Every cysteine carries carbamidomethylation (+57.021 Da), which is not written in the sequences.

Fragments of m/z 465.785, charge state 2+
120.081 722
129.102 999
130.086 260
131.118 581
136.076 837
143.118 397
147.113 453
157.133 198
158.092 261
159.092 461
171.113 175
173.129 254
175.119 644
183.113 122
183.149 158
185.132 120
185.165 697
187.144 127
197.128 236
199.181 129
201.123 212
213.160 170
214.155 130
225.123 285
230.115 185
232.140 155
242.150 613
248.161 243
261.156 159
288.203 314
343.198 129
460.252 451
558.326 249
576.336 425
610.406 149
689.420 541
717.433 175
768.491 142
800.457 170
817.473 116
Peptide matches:
* IQIGASLTK (prob. 99%)
Formula: C41H75N11O13
Bonds covered: 5 of 8
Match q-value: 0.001
Observed mass: 929.555 Da
Peak labels:
120.081 722 none
129.102 999 y1-H2O
130.086 260 y1-NH3
131.118 581 none
136.076 837 none
143.118 397 none
147.113 453 y1
157.133 198 none
158.092 261 none
159.092 461 none
171.113 175 none
173.129 254 none
175.119 644 none
183.113 122 none
183.149 158 none
185.132 120 none
185.165 697 none
187.144 127 none
197.128 236 none
199.181 129 none
201.123 212 none
213.160 170 none
214.155 130 a2
225.123 285 b2-NH3
230.115 185 none
232.140 155 none
242.150 613 b2
248.161 243 y2
261.156 159 none
288.203 314 none
343.198 129 none
460.252 451 none
558.326 249 y6-H2O
576.336 425 y6
610.406 149 none
689.420 541 y7
717.433 175 none
768.491 142 none
800.457 170 y8-NH3
817.473 116 y8

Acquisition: Protease: trypsin. The instrument was Q Exactive HF, and the fragmentation method was HCD.